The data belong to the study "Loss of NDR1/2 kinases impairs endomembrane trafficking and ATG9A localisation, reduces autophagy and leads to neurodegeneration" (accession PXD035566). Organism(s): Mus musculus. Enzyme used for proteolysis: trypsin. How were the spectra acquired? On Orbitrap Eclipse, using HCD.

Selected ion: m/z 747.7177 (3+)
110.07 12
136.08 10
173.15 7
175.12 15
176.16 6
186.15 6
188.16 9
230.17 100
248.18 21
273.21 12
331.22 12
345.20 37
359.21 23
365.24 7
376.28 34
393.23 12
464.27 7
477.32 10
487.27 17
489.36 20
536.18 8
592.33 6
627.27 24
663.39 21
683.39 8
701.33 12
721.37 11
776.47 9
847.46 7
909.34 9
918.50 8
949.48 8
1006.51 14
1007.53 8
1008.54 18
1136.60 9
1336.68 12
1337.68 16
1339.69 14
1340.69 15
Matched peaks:
- 230.17: whole tag
- 345.20: b1
- 376.28: y1
- 627.27: b8++
- 663.39: y4
- 701.33: b4-NH3
- 477.32: y2
- 136.08: imm. Y
- 776.47: y5
- 536.18: internal-PYC[Carbamidomethyl]D
Best match: [TMT6plex]-N[Deamidated]GC[Carbamidomethyl]RPYC[Carbamidomethyl]DVLIGETK[TMT6plex] [90%]
Elemental formula: C90[13C]8H159N23[15N]2O30S2 | Calculated monoisotopic mass: 2240.1335 Da | Precursor mass error: -1.0 ppm | Bond coverage: 6 of 14 | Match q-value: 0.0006 | From protein: Auxilin (Dnajc6, Q80TZ3) | Location: 274-288 | Measured neutral mass: 2240.131 Da | Order not shown by the fragments: G2-D8, V9-L10, G12-E13